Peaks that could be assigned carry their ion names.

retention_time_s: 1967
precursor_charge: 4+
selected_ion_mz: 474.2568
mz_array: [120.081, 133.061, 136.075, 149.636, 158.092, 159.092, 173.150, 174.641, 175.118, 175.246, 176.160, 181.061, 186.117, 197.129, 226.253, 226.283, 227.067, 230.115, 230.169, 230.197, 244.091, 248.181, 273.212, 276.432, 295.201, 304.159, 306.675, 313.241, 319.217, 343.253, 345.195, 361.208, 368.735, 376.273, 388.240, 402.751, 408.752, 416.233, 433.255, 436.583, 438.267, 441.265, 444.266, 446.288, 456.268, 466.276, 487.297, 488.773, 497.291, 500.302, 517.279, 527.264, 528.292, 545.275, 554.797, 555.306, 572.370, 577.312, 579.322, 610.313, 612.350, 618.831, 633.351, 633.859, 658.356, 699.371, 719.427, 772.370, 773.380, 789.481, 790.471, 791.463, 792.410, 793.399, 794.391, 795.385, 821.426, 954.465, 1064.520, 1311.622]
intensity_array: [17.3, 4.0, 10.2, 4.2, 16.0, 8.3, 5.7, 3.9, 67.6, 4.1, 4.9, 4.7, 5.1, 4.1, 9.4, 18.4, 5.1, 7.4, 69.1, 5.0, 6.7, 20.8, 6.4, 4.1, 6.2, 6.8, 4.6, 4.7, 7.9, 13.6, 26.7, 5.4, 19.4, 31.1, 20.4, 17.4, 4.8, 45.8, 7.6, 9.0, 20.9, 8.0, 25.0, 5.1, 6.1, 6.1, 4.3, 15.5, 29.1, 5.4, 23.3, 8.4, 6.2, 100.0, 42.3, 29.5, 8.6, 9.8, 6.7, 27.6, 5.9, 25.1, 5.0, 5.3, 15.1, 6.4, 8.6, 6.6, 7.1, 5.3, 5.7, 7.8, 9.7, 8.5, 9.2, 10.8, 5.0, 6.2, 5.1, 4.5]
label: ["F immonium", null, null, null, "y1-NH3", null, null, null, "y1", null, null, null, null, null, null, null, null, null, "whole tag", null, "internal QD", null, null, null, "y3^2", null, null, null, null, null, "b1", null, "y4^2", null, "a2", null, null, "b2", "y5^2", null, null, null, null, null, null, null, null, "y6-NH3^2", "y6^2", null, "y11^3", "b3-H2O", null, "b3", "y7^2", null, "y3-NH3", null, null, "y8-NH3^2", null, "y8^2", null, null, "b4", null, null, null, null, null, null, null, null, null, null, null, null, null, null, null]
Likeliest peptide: (+229.16)-DAELQDQEFGK(+229.16)R (firm, 99%)
Chemical formula: C76[13C]8H134N20[15N]2O27; Error: -0.9 ppm; Bonds covered: 10 of 11; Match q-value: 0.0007; Measured neutral mass: 1892.998 Da; Residues the ladder does not order: G10-K11

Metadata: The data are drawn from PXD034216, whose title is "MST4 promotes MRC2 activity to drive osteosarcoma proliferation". The analysed material came from Homo sapiens. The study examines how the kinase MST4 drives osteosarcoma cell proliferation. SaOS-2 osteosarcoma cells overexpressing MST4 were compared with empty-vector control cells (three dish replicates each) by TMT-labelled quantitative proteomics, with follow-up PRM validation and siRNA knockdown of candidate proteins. The sample: strain: SaOS-2; material: osteosarcoma cells; tmt mix: MST4 overexpression and empty vector control, three replicates each. Digestion enzyme: trypsin. Run on Orbitrap Fusion, fragmented with HCD.